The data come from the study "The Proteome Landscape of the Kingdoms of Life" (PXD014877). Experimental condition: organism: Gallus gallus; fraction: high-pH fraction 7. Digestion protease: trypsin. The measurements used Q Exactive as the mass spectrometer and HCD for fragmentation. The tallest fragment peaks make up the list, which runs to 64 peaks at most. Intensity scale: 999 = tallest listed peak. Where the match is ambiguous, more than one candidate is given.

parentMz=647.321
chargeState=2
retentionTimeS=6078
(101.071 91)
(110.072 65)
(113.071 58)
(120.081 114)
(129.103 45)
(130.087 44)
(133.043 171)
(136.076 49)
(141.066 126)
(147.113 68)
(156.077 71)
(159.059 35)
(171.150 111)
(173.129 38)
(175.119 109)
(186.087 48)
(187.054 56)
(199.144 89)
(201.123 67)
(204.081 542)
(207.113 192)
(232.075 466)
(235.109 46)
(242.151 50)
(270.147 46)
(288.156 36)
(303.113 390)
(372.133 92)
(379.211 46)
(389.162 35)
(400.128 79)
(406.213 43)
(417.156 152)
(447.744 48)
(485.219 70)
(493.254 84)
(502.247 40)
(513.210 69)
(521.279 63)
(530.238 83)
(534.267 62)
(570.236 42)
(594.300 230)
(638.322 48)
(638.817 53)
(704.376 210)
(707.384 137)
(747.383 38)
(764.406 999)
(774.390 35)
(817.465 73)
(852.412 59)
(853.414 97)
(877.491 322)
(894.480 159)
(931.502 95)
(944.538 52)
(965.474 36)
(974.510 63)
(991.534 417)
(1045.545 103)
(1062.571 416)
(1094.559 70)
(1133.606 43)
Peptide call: C[Carbamidomethyl]AANLGLTNGFR (near certain)
Calculated mass: 1292.6296 Da; Neutral mass: 1292.627 Da
Fragment assignments: 120.081 imm(F) | 133.043 a1+ | 175.119 y1+ | 186.087 internal AN | 204.081 a2+ | 232.075 b2+ | 303.113 b3+ | 379.211 y3+ | 389.162 a4+ | 400.128 b4-NH3+ | 417.156 b4+ | 493.254 y4+ | 502.247 a5+ | 513.210 b5-NH3+ | 530.238 b5+ | 570.236 b6-NH3+ | 594.300 y5+ | 638.322 parent-H2O++ | 707.384 y6+ | 747.383 y7-NH3+ | 764.406 y7+ | 877.491 y8+ | 974.510 y9-NH3+ | 991.534 y9+ | 1045.545 y10-NH3+ | 1062.571 y10+ | 1133.606 y11+